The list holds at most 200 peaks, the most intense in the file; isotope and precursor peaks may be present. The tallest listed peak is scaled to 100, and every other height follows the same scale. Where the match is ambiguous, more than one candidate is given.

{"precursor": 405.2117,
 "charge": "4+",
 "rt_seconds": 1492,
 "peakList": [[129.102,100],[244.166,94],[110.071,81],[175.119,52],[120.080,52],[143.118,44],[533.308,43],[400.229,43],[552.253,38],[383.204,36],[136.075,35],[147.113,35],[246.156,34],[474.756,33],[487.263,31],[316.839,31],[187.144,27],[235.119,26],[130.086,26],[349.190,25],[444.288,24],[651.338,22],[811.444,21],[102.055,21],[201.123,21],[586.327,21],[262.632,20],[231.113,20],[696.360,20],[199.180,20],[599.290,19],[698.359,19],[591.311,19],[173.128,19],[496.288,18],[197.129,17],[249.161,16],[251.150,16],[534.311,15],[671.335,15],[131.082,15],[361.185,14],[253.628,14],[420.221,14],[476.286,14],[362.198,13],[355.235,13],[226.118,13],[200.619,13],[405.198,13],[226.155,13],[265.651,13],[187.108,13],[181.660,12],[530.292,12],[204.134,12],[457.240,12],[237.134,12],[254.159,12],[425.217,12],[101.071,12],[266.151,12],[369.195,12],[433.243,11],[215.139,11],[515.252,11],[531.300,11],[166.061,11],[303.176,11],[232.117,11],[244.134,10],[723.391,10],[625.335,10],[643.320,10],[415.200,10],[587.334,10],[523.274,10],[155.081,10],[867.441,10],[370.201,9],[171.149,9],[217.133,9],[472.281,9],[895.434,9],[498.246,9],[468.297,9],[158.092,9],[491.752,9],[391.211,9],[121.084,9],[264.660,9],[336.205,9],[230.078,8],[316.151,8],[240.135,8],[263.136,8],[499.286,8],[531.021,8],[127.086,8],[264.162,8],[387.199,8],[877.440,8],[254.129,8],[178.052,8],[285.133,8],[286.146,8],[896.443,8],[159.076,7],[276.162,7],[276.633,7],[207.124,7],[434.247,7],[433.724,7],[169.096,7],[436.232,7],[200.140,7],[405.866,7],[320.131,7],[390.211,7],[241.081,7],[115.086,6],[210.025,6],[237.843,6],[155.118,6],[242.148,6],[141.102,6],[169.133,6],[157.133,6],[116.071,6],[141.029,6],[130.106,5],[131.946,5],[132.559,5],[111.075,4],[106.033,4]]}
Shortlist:
1. EREHVPFHVSPGAR (99%)
Modifications: none; Chemical formula: C71H108N24O20; Monoisotopic mass: 1616.8172 Da; Error: +0.3 ppm; Intensity explained: 27%; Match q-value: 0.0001; From protein: Ensconsin (Map7, O88735); Protein positions: 299-312; Protein's organism: Mus musculus; Measured neutral mass: 1616.818 Da
Ion assignments:
y1	175.12
y2	246.16
y3	303.18
y4	400.23
y4++	200.62
y5	487.26
y5++	244.13
y6	586.33
y7	723.39
y7++	362.20
b2	286.15
b3	415.20
b4	552.25
b4++	276.63
b7	895.43
y1-NH3	158.09
y4-NH3	383.20
b7-H2O	877.44
a1	102.06
a3	387.20
a7	867.44
PGA internal	226.12
imm. H	110.07
imm. F	120.08
imm. H 13C	111.08
imm. F 13C	121.08
y6 13C	587.33
b7 13C	896.44
Probably co-isolated: GIPHLVTHDAR (3+, m/z 405.89): y3 361.19, y5 599.29, y6 698.36, y7 811.44

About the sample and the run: Material from Mus musculus was analysed. Recorded for this sample: material: keratinocytes; genotype: Cre-inducible TurboID-MAP3K1 transgenic. Digestion was done with trypsin. Mass spectrometer: Orbitrap Eclipse. Fragmentation method: HCD.